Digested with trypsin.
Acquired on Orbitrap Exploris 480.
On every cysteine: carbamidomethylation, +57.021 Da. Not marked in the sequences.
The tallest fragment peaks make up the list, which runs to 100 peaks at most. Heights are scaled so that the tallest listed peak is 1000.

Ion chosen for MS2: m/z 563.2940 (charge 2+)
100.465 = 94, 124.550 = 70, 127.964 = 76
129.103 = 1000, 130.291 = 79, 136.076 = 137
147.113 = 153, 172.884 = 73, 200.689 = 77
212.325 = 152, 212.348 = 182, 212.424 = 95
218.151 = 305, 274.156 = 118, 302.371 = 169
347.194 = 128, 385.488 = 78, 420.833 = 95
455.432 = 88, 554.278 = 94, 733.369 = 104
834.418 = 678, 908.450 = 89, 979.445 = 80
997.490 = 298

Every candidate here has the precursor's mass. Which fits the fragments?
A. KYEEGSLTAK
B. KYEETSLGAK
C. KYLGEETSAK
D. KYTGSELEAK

D = KYTGSELEAK. Compare the matched b and y ions: 5 for A, 5 for B, 5 for C and 7 for D.

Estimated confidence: 0.99
Fragment annotation:
m/z 129.103: y1-H2O
m/z 136.076: Y immonium
m/z 147.113: y1
m/z 218.151: y2
m/z 274.156: b2-H2O
m/z 347.194: y3
m/z 733.369: y7
m/z 834.418: y8
m/z 908.450: b8
m/z 997.490: y9